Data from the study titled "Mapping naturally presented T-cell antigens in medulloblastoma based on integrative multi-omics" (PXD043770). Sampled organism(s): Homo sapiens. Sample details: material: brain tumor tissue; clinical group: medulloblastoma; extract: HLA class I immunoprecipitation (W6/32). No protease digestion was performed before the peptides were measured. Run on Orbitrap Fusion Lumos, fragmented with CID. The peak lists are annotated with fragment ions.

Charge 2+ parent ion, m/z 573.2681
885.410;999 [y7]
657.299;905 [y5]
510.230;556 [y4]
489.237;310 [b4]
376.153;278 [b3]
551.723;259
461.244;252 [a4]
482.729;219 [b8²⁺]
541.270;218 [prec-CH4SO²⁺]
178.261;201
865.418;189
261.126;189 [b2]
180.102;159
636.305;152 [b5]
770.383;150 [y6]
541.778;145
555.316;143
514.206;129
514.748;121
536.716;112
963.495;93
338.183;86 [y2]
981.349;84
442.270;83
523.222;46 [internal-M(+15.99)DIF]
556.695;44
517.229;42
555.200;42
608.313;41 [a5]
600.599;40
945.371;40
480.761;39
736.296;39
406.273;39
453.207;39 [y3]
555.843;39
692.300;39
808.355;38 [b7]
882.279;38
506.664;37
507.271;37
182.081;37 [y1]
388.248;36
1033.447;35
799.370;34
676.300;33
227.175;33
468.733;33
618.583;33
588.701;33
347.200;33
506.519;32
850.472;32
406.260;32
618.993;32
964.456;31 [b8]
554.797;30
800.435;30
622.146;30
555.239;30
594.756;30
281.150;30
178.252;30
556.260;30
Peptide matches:
1) LM(+15.99)DIFGDRY - 0.99
Modifications: oxidation on M2 | Chemical formula: C51H76N12O16S | Theoretical neutral mass: 1144.5223 Da | Precursor mass error: -0.6 ppm | Intensity explained: 61% | Backbone bonds with an ion: 7 of 8 | Source protein: GTPase IMAP family member 4 (GIMAP4, Q9NUV9) | Neutral mass: 1144.522 Da | Residues the ladder does not order: L1-M2